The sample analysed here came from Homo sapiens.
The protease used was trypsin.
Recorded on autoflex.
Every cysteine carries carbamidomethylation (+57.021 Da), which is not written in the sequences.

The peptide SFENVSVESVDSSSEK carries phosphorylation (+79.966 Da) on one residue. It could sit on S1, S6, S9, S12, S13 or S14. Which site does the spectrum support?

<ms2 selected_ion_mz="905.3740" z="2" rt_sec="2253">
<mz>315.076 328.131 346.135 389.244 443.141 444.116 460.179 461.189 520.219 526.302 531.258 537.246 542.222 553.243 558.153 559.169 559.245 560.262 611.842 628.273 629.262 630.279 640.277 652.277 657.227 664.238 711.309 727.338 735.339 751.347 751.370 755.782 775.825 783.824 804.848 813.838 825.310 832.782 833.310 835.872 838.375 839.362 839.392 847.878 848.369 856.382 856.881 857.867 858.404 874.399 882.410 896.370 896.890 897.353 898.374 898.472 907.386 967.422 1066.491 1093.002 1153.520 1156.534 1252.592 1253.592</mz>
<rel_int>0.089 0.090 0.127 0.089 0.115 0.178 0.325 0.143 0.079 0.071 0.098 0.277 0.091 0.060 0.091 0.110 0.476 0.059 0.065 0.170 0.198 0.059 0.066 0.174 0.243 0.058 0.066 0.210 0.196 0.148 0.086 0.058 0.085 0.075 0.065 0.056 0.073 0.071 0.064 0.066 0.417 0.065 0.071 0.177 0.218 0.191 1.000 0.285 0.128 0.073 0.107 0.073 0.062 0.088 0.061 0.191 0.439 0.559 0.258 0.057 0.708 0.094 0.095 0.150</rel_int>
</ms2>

The site turns out to be S1: S[Phospho]FENVSVESVDSSSEK. Ion(s) b3 at 444.116, b5 at 657.227 and y11 at 1153.520: match for S1, no match for S6. The assignment to S1 agrees with y8 at 838.375, y9 at 967.422 and y11 at 1153.520, while the assignment to S9 does not. Putting the modification on S1 matches y8 at 838.375, y9 at 967.422 and y11 at 1153.520; putting it on S12 does not.

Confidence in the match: 0.99
What each peak is: y11 1153.520, y9 967.422, b5-H3PO4 559.245, y8 838.375, b4-H3PO4 460.179, y5 537.246, y10 1066.491, b5 657.227, precursor-H3PO4++ 856.382, b3 444.116, y6 652.277, y7 751.347, b3-H3PO4 346.135, y12 1252.592, b4 558.153, b2 315.076, y5-NH3 520.219, precursor-H2O++ 896.370, b7-H2O 825.310, b8-H3PO4 874.399